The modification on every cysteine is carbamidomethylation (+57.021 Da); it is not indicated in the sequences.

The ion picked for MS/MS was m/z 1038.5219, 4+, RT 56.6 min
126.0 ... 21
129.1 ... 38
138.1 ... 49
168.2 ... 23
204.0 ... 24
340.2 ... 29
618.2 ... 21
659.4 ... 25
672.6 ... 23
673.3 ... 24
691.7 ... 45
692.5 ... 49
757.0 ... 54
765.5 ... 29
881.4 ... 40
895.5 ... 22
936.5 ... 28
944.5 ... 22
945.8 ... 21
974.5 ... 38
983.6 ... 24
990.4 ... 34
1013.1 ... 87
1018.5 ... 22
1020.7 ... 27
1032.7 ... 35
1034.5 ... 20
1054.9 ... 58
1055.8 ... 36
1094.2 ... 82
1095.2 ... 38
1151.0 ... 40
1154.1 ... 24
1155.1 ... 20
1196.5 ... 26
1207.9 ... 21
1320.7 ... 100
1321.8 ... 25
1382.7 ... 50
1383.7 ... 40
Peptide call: SCDKTHTCPPCPAPELLGGPSVFLFPPKPKDTLMISR 0.90
Mods: only the fixed ones
Molecular formula: C184H292N48O53S4
Mass error: +1.8 ppm
Explained intensity: 33%
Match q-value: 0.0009
Peak labels: 672.6 [b11++]; 691.7 [y18+++ or y12++]; 757.0 [b13++]; 765.5 [y13++]; 895.5 [y15++]; 990.4 [b8]; 1054.9 [y29+++]; 1094.2 [y20++]; 1151.0 [y21++]; 1382.7 [y12]; 1383.7 [y12 13C]

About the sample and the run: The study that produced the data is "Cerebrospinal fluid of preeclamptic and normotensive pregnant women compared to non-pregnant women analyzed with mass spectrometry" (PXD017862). The specimen is from Homo sapiens. Experimental condition: material: cerebrospinal fluid. Protease: trypsin. Spectra from Orbitrap Fusion Lumos, fragmentation method HCD. Low-resolution MS/MS; allow 0.5 m/z on fragment masses.